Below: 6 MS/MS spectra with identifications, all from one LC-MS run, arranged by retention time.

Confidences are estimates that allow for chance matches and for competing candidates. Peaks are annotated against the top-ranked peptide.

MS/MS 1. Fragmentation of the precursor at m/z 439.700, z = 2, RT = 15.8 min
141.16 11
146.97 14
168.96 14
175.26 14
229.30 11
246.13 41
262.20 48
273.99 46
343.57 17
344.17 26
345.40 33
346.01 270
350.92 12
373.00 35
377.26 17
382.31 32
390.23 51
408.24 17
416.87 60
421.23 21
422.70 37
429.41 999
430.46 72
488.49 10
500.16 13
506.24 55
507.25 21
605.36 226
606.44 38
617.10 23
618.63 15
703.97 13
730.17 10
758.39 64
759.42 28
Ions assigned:
mz,ion
262.20,y2
506.24,y4
605.36,y5
273.99,b2
617.10,b5
246.13,a2
345.40,a3
507.25,y4 M+1
606.44,y5 M+1
Putative peptide: C[+71.0371]VVEDDK
Confidence: 0.90
Other possibilities: nothing close

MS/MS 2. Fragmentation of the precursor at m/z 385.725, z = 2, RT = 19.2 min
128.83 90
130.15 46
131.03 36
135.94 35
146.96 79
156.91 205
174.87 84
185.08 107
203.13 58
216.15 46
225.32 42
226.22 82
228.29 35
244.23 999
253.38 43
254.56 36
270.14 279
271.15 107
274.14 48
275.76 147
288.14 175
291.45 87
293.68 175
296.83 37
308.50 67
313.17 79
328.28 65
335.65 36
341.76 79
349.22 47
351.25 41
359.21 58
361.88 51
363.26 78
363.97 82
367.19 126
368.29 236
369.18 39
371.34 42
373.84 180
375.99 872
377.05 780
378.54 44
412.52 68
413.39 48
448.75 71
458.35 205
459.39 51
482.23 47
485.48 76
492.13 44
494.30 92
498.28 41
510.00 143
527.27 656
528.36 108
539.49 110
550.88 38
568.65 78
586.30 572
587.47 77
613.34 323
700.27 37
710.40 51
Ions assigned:
mz,ion
244.23,y2
359.21,y3
458.35,y4
586.30,y5
293.68,y5 2+
185.08,b2
313.17,b3
527.27,b5
130.15,y1-NH3
226.22,y2-H2O
459.39,y4 M+1
528.36,b5 M+1
587.47,y5 M+1
Putative peptide: LAQVDPK
Confidence: 0.95
Other possibilities: nothing close
Modified residues: none
Chemical formula: C34H59N9O11
Calculated mass: 769.4334 Da
Cleavages seen: 4 of 6
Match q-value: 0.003

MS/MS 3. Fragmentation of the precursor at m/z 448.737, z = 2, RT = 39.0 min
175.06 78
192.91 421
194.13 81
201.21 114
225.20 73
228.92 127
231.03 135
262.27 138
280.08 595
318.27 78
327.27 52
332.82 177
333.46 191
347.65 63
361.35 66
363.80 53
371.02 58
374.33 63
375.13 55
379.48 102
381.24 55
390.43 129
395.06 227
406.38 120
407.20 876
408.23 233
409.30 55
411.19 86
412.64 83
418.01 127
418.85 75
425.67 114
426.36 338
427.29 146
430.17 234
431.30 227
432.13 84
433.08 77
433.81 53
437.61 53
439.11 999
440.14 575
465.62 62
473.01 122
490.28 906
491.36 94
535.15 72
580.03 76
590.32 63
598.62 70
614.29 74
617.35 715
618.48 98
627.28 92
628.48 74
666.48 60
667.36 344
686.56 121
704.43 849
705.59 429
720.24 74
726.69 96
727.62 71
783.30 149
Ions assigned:
mz,ion
192.91,y1
280.08,y2
490.28,y4
627.28,y5
363.80,y6 2+
783.30,y7
407.20,b4
617.35,b6
704.43,b7
175.06,y1-H2O
408.23,b4 M+1
491.36,y4 M+1
618.48,b6 M+1
705.59,b7 M+1
Putative peptide: LGVHPLSC[+71.0371]
Confidence: 0.90
Other possibilities: nothing close
From protein: L-lactate dehydrogenase A chain (LDHA, P00338)
Location: 178-185
Organism: Homo sapiens

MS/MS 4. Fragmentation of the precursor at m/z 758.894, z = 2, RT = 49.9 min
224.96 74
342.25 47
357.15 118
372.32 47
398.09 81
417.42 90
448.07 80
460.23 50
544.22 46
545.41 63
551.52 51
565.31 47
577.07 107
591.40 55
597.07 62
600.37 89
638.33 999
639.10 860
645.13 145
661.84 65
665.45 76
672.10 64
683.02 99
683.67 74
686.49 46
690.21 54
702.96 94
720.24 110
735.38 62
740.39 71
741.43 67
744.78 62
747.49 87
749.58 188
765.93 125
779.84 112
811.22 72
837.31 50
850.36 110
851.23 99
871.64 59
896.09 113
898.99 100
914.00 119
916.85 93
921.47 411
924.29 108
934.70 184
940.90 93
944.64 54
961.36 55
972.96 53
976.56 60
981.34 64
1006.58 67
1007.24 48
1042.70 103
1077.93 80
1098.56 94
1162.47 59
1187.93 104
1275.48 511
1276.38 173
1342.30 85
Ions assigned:
mz,ion
417.42,y3
545.41,y4
1006.58,y8
1275.48,y11
638.33,y11 2+
224.96,b2-NH3
1276.38,y11 M+1
Putative peptide: LQPTAQFDAQELR
Confidence: 0.95
Other possibilities: nothing close
Modified residues: none
Chemical formula: C66H105N19O22
Calculated mass: 1515.7682 Da
Cleavages seen: 4 of 12
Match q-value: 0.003
From protein: Annexin A9 (ANXA9, O76027)
Location: 111-123
Organism: Homo sapiens

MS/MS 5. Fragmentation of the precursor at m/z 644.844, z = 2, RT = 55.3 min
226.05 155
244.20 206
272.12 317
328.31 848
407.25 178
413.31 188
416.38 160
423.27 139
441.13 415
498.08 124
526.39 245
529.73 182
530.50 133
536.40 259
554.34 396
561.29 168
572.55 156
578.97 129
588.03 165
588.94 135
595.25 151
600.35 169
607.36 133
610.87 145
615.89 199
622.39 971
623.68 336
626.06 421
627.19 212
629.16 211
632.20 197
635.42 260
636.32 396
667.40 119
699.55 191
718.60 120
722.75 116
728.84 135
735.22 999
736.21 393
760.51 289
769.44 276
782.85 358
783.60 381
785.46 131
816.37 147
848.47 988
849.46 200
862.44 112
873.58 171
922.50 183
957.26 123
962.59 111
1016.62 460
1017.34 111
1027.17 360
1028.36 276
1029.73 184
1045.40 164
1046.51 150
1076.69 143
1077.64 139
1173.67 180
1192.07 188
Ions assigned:
mz,ion
244.20,y2
407.25,y3
622.39,y5
735.22,y6
848.47,y7
1076.69,y9
328.31,b3
441.13,b4
554.34,b5
667.40,b6
1045.40,b9
1173.67,y10-H2O
423.27,b4-H2O
536.40,b5-H2O
413.31,a4
636.32,p-H2O 2+
736.21,y6 M+1
849.46,y7 M+1
Putative peptide: PDDLLINTYPK
Confidence: 0.99
Other possibilities: nothing close
Modified residues: none
Chemical formula: C59H93N13O19
Calculated mass: 1287.6711 Da
Cleavages seen: 7 of 10
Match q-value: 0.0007
From protein: Sulfotransferase 1A3 (SULT1A3, P0DMM9)
Location: 38-48
Organism: Homo sapiens

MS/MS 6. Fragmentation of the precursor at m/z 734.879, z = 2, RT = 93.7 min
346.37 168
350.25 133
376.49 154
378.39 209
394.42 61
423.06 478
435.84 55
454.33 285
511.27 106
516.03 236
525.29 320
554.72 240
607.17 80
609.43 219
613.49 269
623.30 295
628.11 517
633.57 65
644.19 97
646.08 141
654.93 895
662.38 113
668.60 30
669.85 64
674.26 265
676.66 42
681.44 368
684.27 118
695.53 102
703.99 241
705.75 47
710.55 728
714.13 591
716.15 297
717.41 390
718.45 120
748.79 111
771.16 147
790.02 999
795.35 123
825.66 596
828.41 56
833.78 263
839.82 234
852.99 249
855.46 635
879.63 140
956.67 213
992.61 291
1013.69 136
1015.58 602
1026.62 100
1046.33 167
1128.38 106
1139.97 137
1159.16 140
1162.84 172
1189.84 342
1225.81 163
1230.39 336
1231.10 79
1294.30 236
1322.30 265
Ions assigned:
mz,ion
423.06,y4
609.43,y5
795.35,y7
1015.58,y9
1128.38,y10
454.33,b5
511.27,b6
674.26,b7
1046.33,b10
1230.39,b12
Putative peptide: GALVLGYEGWLAGY
Confidence: 0.99
Other possibilities: nothing close
Modified residues: none
Chemical formula: C71H101N15O19
Calculated mass: 1467.7398 Da
Cleavages seen: 7 of 13
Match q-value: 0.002
From protein: Non-selective voltage-gated ion channel VDAC1 (VDAC1, P21796)
Location: 140-153
Organism: Homo sapiens

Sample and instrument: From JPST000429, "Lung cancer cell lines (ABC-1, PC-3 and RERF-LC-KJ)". This sample is of Homo sapiens origin. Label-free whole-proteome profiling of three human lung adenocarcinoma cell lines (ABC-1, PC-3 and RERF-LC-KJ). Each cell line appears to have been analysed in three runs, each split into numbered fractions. Sample details: strain: RERF-LC-KJ; material: cells; health: lung adenocarcinoma. The digesting enzyme was trypsin. Fragmentation was carried out by CID, with LTQ Orbitrap as the instrument. Fragment tolerance: 0.5 m/z.